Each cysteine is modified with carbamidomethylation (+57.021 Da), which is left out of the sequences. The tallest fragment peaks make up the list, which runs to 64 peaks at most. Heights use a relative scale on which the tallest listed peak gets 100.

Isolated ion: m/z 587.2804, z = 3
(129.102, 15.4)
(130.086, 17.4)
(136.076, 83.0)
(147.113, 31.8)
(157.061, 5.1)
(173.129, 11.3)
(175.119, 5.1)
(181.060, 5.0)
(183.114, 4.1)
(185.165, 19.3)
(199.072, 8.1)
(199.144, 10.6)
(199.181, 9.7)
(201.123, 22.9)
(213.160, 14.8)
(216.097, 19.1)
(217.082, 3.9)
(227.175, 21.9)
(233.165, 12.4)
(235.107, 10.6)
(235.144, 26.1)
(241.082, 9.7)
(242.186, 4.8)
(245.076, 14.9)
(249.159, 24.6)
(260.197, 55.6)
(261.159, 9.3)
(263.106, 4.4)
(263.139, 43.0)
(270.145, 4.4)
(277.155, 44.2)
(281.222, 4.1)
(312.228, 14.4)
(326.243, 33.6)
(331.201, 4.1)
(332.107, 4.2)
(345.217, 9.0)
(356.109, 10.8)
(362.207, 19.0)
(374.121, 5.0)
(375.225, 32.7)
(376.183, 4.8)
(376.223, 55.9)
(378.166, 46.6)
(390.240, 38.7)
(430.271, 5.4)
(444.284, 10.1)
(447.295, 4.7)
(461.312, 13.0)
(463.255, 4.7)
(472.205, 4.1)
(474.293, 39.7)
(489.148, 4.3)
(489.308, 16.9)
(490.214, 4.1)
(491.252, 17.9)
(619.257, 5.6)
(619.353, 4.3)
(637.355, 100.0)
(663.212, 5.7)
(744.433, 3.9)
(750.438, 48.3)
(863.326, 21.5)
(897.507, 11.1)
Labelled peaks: y1 +K (147.113), y2 +I (260.197), y3 +D (375.225), y4 +V (474.293), y5 +Y (637.355), y6 +L (750.438), y7 +F (897.507), b2 +LS (201.123), b5 +SSD (490.214), b6 +E (619.257), b8 +ED (863.326), y1-H2O (129.102), y1-NH3 (130.086), y2-H2O (242.186), b2-H2O (183.114), b3-H2O (270.145), b5-H2O (472.205), a2 (173.129), internal DE-CO (217.082), internal FL-CO (233.165), internal YV-CO (235.144), internal DE (245.076), internal LY-CO (249.159), internal FL (261.159), internal YV (263.139), internal LY (277.155), internal SDE (332.107), internal DEE-H2O (356.109), internal DEE (374.121), internal LYV (376.223), internal YVD (378.166), internal DEED (489.148), internal LYVD (491.252), Imm-Y (136.076)
Candidate: LSSSDEEDFLYVDIK
Match probability: 99%
Formula: C78H118N16O30
Monoisotopic mass: 1758.8200 Da
Mass error: -0.3 ppm
Backbone bonds with an ion: 10 of 14
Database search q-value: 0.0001

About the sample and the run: Cleavage enzyme: trypsin. MS used: Q Exactive Plus.